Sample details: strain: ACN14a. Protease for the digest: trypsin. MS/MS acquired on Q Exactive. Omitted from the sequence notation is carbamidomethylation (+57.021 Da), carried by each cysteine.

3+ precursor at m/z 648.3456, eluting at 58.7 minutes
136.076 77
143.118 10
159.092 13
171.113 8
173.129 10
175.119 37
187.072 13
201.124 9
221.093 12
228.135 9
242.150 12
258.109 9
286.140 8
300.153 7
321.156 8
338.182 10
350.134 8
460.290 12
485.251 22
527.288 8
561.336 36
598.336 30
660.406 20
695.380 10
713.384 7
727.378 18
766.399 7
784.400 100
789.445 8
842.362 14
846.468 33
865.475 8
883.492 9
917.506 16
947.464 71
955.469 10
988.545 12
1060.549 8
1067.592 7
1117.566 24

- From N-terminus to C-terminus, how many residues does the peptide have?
  Its length is 17 residues.

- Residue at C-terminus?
  The residue is arginine (R).

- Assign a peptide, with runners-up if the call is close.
  IQEGVVSLGLYGEIFYR, 0.99

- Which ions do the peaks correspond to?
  [(136.076, "imm. Y"), (143.118, "int. LG-CO"), (171.113, "int. LG"), (173.129, "int. SL-CO"), (175.119, "y1"), (187.072, "int. EG"), (201.124, "int. SL"), (221.093, "int. YG"), (242.150, "b2"), (258.109, "int. QE"), (286.140, "int. EGV"), (300.153, "int. GEI"), (321.156, "y2-NH3"), (338.182, "y2"), (350.134, "int. YGE"), (485.251, "y3"), (527.288, "b5"), (598.336, "y4"), (695.380, "b7-H2O"), (713.384, "b7"), (727.378, "y5"), (784.400, "y6"), (865.475, "b9-H2O"), (883.492, "b9"), (947.464, "y7"), (1060.549, "y8"), (1117.566, "y9")]
Likely also present: GPADWTDVLAAGEVTTALR, charge 3, m/z 648.33; its peaks: y4 460.290, y5 561.336, y6 660.406, y7 789.445, y8 846.468, y9 917.506, y10 988.545